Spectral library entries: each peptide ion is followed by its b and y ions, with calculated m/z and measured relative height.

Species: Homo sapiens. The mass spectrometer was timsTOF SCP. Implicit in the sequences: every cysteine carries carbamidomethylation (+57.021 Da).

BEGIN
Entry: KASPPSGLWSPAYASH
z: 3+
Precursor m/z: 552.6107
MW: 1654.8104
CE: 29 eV
(243.1088, 38) y2
(314.1459, 80) y3
(323.1532, 85) y6++
(477.2092, 62) y4
(548.2463, 63) y5
(568.3090, 100) b6
(625.3304, 43) b7
(645.2991, 53) y6
(732.3311, 35) y7
(738.4145, 59) b8
(924.4938, 32) b9
(1011.5258, 21) b10
END

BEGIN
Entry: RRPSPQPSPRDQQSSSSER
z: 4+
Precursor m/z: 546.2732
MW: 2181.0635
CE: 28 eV
(313.2095, 36) b2
(361.7065, 48) b6++
(453.7488, 100) b8++
(478.2256, 63) y4
(565.2576, 35) y5
(594.3470, 38) b5
(638.7974, 62) y11++
(652.2897, 44) y6
(682.3135, 60) y12++
(730.8398, 78) y13++
(780.3482, 41) y7
(843.3955, 25) y15++
(906.4904, 36) b8
(935.4379, 15) y17++
END

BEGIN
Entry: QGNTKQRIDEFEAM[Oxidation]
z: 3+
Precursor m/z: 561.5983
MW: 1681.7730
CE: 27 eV
(237.0904, 100) y2
(329.1694, 32) b6++
(401.1779, 53) b4
(521.2755, 56) b9++
(577.7610, 60) y9++
(585.7968, 31) b10++
(659.3309, 63) b11++
(723.8522, 77) b12++
(749.3538, 29) y12++
(759.3708, 39) b13++
END

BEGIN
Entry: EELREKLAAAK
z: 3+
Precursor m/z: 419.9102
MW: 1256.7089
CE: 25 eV
(289.1870, 45) y3
(360.2242, 23) y4
(473.3082, 50) y5
(500.3191, 100) y9++
(564.8404, 44) y10++
(785.4152, 43) b6
END

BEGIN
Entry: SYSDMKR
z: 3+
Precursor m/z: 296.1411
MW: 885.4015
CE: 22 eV
(303.2139, 83) y2
(318.6603, 58) y5++
(434.2544, 89) y3
(549.2814, 72) y4
(636.3134, 100) y5
END

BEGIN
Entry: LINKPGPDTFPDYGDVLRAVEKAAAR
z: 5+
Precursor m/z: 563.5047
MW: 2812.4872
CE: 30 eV
(317.1932, 73) y3
(388.2303, 43) y4
(516.3253, 36) y5
(542.8329, 54) y10++
(592.3671, 76) y11++
(645.3679, 34) y6
(649.8806, 100) y12++
(678.3913, 98) y13++
(744.4363, 41) y7
(759.9230, 63) y14++
(815.4734, 45) y8
(817.4365, 54) y15++
(865.9628, 8) y16++
END

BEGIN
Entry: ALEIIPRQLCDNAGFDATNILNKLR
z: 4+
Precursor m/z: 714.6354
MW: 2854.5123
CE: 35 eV
(288.2030, 79) y2
(314.1711, 76) b3
(416.2980, 74) y3
(427.2551, 66) b4
(486.3035, 88) y8++
(521.8220, 96) y9++
(530.3409, 82) y4
(540.3392, 72) b5
(579.3355, 62) y10++
(643.4250, 83) y5
(652.8697, 83) y11++
(681.3804, 66) y12++
(716.8990, 74) y13++
(747.8903, 66) b13++
(756.5090, 100) y6
(870.5519, 34) y7
(971.5997, 59) y8
(1050.5126, 53) b19++
(1157.6637, 41) y10
(1158.5975, 13) y20++
(1304.7321, 50) y11
END

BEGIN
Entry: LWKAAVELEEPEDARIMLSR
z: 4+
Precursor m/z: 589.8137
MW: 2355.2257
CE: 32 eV
(262.1510, 24) y2
(300.1707, 19) b2
(375.2350, 32) y3
(388.2340, 32) y6++
(423.7525, 45) y7++
(428.2656, 23) b3
(456.2711, 10) b8++
(481.2660, 35) y8++
(499.3027, 26) b4
(506.2755, 62) y4
(545.7873, 23) y9++
(570.3398, 17) b5
(585.3137, 23) b10++
(594.3137, 100) y10++
(619.3596, 24) y5
(658.8350, 35) y11++
(669.4083, 21) b6
(723.3563, 35) y12++
(779.8983, 40) y13++
(798.4509, 10) b7
(844.4196, 23) y14++
(846.4978, 9) y7
(893.9538, 23) y15++
(911.5349, 12) b8
(929.4724, 14) y16++
(964.9910, 33) y17++
(1040.5775, 15) b9
END

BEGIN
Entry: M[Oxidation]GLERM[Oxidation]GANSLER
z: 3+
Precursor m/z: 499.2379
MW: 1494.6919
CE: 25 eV
(304.1616, 39) y2
(309.6639, 80) y5++
(318.1482, 100) b3
(404.1780, 55) b7++
(417.2456, 85) y3
(439.6966, 65) b8++
(504.2776, 49) y4
(525.2615, 67) y9++
(589.7828, 84) y10++
(618.3206, 57) y5
(646.3248, 50) y11++
(674.8355, 50) y12++
(689.3577, 47) y6
(746.3792, 74) y7
(893.4146, 45) y8
END

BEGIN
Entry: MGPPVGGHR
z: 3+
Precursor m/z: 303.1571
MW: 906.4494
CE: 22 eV
(286.1220, 44) b3
(311.6746, 100) y6++
(369.1993, 56) y3
(383.1747, 36) b4
(426.2208, 25) y4
(525.2892, 56) y5
(622.3420, 89) y6
END